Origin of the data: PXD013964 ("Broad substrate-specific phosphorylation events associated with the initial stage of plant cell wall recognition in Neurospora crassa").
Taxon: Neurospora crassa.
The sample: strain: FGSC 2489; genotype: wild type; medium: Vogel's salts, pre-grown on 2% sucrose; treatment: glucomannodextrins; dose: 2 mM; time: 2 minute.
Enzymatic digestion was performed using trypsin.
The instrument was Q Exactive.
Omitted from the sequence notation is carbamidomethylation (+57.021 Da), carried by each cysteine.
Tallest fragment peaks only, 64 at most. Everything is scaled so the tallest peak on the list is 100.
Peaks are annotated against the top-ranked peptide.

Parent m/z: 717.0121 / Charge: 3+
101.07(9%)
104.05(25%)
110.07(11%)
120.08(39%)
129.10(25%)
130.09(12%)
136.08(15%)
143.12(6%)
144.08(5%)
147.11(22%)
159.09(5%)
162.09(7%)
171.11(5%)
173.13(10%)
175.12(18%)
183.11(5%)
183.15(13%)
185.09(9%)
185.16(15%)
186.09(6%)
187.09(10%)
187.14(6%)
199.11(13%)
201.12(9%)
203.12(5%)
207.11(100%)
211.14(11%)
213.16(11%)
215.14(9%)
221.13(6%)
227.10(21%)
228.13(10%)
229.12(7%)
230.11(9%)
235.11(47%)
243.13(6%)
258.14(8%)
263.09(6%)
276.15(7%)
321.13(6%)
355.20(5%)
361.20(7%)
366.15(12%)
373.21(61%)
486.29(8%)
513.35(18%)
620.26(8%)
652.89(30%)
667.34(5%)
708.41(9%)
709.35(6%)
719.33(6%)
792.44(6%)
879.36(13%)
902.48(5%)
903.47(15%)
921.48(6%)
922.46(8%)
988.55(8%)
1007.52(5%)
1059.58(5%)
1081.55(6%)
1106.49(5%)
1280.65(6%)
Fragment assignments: imm. Q at 101.07; imm. M at 104.05; imm. H at 110.07; imm. F at 120.08; y1-18 at 129.10; y1-17 at 130.09; y1 at 147.11; LP-28 internal at 183.15; GQ internal at 186.09; TL-28 internal at 187.14; PE-28 internal at 199.11; ID-28 internal at 201.12; a2 at 207.11; LP internal at 211.14; TL internal at 215.14; PE internal at 227.10; ID internal at 229.12; TAG internal at 230.11; b2 at 235.11; y2-18 at 258.14; MM internal at 263.09; y2 at 276.15; y3-18 at 355.20; b3 at 366.15; y3 at 373.21; y4 at 486.29; y9 at 1081.55
First choice: SFMMTTAGQIDHETLLPEK 90%
Explained intensity: 61%; Backbone bonds with an ion: 7 of 18; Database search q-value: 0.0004; Source protein: ATP-dependent 6-phosphofructokinase (emp-3, Q7SI23); Residues: 434-452; Precursor neutral mass: 2148.014 Da; Residues whose order the peaks leave open: S1-F2, M4-I10, D11-L15